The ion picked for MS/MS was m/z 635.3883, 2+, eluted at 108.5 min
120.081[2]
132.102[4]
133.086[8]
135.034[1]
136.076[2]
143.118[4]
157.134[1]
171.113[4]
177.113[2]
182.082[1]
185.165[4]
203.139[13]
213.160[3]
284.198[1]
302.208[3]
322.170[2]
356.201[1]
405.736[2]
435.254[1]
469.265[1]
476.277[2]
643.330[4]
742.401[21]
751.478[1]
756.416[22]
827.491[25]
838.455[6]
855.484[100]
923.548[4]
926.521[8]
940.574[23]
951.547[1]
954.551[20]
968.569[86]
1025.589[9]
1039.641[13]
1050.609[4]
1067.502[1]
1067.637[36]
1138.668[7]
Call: LPRQFNVIVAL
Reliability: 0.99
Other candidates: none close
Mods: none
Precursor error: +1.2 ppm
Explained intensity: 85%
Backbone bonds with an ion: 5 of 10
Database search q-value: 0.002
Protein's organism: Homo sapiens
Order taken from the database: L1-N6
Peak assignments: b7 at 855.484, b8 at 968.569, b9 at 1067.637, a7 at 827.491, a8 at 940.574, b6 at 756.416, int(PRQFNV) at 742.401, a9 at 1039.641, y2 at 203.139, b10 at 1138.668, b7-NH3 at 838.455, y1 at 132.102, int(VI-CO) at 185.165, int(VA) at 171.113, int(VA-CO) at 143.118, int(PRQFN) at 643.330, b9-NH3 at 1050.609, int(VI) at 213.160, y3 at 302.208, b8-NH3 2+ at 476.277, imm F at 120.081, b8-NH3 at 951.547, y3-H2O at 284.198

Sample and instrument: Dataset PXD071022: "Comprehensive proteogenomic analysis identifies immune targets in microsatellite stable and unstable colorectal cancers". The sample comes from Homo sapiens. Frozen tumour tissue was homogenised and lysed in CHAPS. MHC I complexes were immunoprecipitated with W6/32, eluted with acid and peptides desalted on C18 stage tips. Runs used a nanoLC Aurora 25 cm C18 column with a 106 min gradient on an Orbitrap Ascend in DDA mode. Protease: none. The instrument used was Orbitrap Ascend.